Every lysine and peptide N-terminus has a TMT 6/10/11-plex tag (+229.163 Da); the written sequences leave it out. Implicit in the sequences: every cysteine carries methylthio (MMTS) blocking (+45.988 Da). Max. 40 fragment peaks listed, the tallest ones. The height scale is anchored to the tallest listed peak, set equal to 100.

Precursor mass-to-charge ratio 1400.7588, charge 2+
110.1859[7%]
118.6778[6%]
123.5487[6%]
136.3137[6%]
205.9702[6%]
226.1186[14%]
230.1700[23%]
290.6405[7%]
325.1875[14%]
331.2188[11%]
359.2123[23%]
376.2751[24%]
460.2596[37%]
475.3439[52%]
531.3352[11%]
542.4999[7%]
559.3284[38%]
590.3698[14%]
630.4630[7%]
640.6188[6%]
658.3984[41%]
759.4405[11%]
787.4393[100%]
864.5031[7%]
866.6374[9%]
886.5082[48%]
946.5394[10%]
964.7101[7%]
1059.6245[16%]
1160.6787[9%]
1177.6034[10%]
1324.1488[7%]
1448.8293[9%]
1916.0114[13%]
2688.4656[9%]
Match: ETVVEVPQVTWEDIGGLEDVK
Probability: 99%
Alternatives: none close
Modifications: only the fixed ones
Molecular formula: C120[13C]8H204N26[15N]2O41
Calculated monoisotopic mass: 2799.4948 Da
Residues whose order the peaks leave open: P7-D13, G15-E18
Ion assignments: y1 at 376.2751, y2 at 475.3439, y3 at 590.3698, y7 at 946.5394, y8 at 1059.6245, b1 at 359.2123, b2 at 460.2596, b3 at 559.3284, b4 at 658.3984, b5 at 787.4393, b6 at 886.5082, a1 at 331.2188, a3 at 531.3352, a5 at 759.4405, int PQ at 226.1186, int VPQ at 325.1875, intact tag at 230.1700

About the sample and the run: This sample is of Oryctolagus cuniculus origin. Conditions of this sample: strain: New Zealand White; material: left ventricular myocardium; tmt channels: daunorubicin-treated and saline control, 3 animals each. Protease used: trypsin. Instrument: Q Exactive (fragmentation by HCD).